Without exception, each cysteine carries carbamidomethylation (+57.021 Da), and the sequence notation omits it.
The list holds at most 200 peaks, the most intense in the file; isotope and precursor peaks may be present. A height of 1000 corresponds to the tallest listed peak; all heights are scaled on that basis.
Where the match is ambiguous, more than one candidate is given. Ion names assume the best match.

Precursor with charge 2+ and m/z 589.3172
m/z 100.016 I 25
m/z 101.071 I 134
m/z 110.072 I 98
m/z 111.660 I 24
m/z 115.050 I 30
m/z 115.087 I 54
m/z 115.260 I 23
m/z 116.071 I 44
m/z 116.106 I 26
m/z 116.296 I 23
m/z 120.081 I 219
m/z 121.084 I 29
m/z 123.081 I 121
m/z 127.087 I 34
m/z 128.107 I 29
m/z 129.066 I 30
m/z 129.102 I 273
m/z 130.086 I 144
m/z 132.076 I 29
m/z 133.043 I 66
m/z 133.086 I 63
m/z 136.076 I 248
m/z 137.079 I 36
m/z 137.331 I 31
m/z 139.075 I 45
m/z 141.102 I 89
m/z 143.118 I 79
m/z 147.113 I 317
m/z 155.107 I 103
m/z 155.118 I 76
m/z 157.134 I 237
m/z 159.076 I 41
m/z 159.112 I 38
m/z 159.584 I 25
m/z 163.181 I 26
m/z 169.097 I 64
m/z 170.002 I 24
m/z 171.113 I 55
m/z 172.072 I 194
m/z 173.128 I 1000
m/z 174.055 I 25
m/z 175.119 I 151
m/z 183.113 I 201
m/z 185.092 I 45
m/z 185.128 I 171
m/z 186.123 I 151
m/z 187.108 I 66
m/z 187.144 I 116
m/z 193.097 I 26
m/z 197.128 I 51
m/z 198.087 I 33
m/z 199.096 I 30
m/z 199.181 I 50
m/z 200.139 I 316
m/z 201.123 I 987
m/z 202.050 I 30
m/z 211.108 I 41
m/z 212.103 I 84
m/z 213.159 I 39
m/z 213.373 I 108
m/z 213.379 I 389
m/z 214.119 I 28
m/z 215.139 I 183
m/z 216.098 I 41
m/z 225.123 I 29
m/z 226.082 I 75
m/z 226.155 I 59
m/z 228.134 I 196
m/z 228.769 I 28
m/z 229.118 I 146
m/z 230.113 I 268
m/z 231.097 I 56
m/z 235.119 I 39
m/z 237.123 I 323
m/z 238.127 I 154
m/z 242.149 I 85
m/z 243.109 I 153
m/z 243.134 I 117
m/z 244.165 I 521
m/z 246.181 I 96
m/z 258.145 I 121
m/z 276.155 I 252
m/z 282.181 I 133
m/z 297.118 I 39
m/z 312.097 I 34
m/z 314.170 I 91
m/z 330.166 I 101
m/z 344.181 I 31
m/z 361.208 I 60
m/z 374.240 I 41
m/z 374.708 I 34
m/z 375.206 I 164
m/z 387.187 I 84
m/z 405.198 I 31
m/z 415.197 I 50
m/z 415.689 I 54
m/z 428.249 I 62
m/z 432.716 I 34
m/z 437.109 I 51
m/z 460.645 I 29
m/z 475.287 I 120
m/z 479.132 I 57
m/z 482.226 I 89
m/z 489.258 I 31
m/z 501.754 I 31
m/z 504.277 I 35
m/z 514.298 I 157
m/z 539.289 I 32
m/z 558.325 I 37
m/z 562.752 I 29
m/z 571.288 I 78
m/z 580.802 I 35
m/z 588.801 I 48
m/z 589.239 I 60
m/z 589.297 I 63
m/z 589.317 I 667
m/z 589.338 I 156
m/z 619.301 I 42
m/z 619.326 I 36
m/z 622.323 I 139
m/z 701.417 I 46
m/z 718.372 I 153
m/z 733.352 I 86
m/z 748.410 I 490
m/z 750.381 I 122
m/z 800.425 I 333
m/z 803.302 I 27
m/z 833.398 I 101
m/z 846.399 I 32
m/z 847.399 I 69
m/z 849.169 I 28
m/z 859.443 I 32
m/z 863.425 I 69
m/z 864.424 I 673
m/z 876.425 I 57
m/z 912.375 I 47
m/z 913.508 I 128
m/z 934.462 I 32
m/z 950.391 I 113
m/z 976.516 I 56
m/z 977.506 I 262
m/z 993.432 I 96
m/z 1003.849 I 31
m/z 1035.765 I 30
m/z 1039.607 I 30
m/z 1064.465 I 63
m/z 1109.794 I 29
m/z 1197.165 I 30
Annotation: y1+ 147.113, y2+ 246.181, y3+ 374.240, y4+ 475.287, y5+ 622.323, y6+ 750.381, y7+ 864.424, y7++ 432.716, y8+ 977.506, y8++ 489.258, b2+ 201.123, b4+ 428.249, y1-H2O+ 129.102, y1-NH3+ 130.086, y5-CH4SO+ 558.325, y6-NH3+ 733.352, y7-CH4SO+ 800.425, y7-NH3+ 847.399, y8-CH4SO+ 913.508, b2-H2O+ 183.113, a2+ 173.128, parent-NH3++ 580.802, parent++ 589.317, imm. Q 101.071
Proposed peptides:
  SLINQM[Oxidation]TQVK - 99%
PTMs: oxidation on M6
Chemical formula: C49H88N14O17S
Theoretical neutral mass: 1176.6173 Da
Precursor error: +2.2 ppm
Cleavages seen: 8 of 9
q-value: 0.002
Protein: Inositol polyphosphate-4-phosphatase type I A (INPP4A, Q96PE3)
Position in protein: 107-116
Taxon: Homo sapiens
Observed mass: 1176.620 Da
Order taken from the database: S1-L2

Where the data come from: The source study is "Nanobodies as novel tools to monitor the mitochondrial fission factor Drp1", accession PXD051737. The biological material was derived from Homo sapiens. Nanotrap immunoprecipitation from Triton lysates, short SDS-PAGE, Coomassie, in-gel tryptic digestion; Easy-nLC 1200 C18 60 min gradient, Q Exactive HF positive mode top-7 HCD DDA; MaxQuant label-free quantification. Sample details: strain: U2OS; material: cell lysate pull-down (bound fraction); extract: nanotrap immunoprecipitation. The enzyme used for digestion was trypsin. Data were collected on Q Exactive HF. The peak lists were processed by MaxQuant, which moves fragments of known charge to their 1+ m/z.